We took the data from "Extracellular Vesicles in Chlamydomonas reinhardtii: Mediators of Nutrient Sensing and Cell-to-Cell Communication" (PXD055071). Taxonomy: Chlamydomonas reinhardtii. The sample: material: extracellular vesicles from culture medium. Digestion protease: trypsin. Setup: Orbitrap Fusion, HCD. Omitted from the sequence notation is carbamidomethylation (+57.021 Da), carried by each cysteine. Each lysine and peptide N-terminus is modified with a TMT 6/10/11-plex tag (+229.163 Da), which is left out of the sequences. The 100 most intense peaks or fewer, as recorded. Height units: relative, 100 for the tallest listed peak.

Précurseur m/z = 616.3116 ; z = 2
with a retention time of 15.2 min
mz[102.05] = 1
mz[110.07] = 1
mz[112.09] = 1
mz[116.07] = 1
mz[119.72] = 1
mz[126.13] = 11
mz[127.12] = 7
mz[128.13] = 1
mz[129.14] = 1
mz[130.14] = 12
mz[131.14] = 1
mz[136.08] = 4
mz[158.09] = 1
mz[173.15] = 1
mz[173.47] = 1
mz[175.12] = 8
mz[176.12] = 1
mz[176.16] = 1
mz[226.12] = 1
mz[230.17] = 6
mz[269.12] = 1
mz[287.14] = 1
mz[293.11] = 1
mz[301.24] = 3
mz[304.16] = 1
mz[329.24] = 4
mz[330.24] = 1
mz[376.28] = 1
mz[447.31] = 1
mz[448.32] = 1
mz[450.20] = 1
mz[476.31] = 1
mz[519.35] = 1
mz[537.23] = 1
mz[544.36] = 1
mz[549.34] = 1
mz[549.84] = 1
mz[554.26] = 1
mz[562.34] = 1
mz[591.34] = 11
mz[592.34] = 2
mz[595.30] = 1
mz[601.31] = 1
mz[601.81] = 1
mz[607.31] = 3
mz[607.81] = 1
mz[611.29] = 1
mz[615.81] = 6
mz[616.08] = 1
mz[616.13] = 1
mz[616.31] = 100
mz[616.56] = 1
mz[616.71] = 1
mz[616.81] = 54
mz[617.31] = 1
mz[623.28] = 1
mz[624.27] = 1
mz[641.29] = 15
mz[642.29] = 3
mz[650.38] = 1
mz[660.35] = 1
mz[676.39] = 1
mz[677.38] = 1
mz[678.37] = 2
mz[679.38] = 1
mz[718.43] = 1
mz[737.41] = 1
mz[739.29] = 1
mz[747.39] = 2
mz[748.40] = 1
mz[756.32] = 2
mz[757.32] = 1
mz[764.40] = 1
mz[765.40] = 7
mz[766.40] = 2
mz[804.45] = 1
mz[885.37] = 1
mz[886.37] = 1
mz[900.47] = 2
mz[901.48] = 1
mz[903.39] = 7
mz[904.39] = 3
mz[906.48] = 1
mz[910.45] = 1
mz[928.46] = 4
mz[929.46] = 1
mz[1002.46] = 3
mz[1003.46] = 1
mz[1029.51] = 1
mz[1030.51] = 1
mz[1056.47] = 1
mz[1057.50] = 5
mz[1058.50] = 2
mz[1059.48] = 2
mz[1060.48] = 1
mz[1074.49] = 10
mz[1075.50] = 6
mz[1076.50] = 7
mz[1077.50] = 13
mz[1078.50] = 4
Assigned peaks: 102.05 imm E, 112.09 imm R-NH3, 126.13 tag reporter, 127.12 tag reporter, 128.13 tag reporter, 129.14 tag reporter, 130.14 tag reporter, 131.14 tag reporter, 136.08 imm Y, 158.09 y1-NH3, 175.12 y1, 176.12 y1 isotope, 230.17 whole tag, 287.14 y2-NH3, 293.11 internal YE, 301.24 a1, 304.16 y2, 329.24 b1, 330.24 b1 isotope, 450.20 y3-NH3, 476.31 b2, 537.23 y4-NH3, 554.26 y4, 591.34 b3, 592.34 b3 isotope, 607.31 precursor-H2O^2+, 607.81 precursor-H2O^2+ isotope, 616.31 precursor^2+, 616.81 precursor^2+ isotope, 617.31 precursor^2+ 2nd isotope, 623.28 y5-H2O, 641.29 y5, 642.29 y5 isotope, 650.38 a4, 678.37 b4, 679.38 b4 isotope, 737.41 a5, 739.29 y6-NH3, 747.39 b5-H2O, 756.32 y6, 757.32 y6 isotope, 765.40 b5, 766.40 b5 isotope, 885.37 y7-H2O, 886.37 y7-H2O isotope, 900.47 a6, 901.48 a6 isotope, 903.39 y7, 904.39 y7 isotope, 910.45 b6-H2O, 928.46 b6, 929.46 b6 isotope, 1029.51 a7, 1030.51 a7 isotope, 1057.50 b7, 1058.50 b7 isotope
Rank 1: VFDSSYER
Chance of being right: 0.99
Other contenders: none
Mods: only the fixed ones | Monoisotopic mass: 1230.6084 Da | Explained intensity: 80% | Backbone bonds with an ion: 7 of 7 | Neutral mass: 1230.609 Da